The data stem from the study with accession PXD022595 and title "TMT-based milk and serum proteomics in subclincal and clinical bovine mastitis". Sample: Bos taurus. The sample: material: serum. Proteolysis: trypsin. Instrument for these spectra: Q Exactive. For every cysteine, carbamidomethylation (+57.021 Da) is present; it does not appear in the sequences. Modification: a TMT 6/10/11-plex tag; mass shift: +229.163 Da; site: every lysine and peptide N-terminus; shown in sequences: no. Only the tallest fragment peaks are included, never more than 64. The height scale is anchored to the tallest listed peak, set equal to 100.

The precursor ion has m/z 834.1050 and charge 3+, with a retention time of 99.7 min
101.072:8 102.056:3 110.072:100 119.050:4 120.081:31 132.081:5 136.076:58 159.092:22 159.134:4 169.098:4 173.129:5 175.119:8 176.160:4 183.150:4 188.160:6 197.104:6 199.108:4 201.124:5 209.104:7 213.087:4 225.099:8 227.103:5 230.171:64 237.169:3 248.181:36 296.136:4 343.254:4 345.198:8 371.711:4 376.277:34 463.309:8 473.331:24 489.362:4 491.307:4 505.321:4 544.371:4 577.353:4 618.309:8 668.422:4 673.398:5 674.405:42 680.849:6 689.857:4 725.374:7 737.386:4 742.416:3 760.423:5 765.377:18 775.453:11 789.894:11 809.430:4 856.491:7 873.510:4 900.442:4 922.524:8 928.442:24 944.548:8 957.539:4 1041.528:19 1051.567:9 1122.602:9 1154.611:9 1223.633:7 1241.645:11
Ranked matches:
#1 DWSFYLLSHAEFTPNSK | 0.99
Modified residues: only the fixed ones | Elemental formula: C112[13C]8H172N24[15N]2O32 | Precursor error: +3.7 ppm | Bonds covered: 15 of 16 | Observed mass: 2499.293 Da | Residues the ladder does not order: W2-S3
Fragment ions:
y1: 376.277
y2: 463.309
y3: 577.353
y4: 674.405
y5: 775.453
y6: 922.524
y7: 1051.567
y8: 1122.602
b1: 345.198
b3: 618.309
b4: 765.377
b5: 928.442
b6: 1041.528
b7: 1154.611
b8: 1241.645
b9(2+): 689.857
b10(2+): 725.374
b11(2+): 789.894
b8-H2O: 1223.633
b9-H2O(2+): 680.849
a4: 737.386
a5: 900.442
internal LS-CO: 173.129
internal SH-CO: 197.104
internal TP: 199.108
internal LS: 201.124
internal HA: 209.104
internal SH: 225.099
internal SHA: 296.136
imm(E): 102.056
imm(H): 110.072
imm(F): 120.081
imm(Y): 136.076
imm(W): 159.092
tag ion: 230.171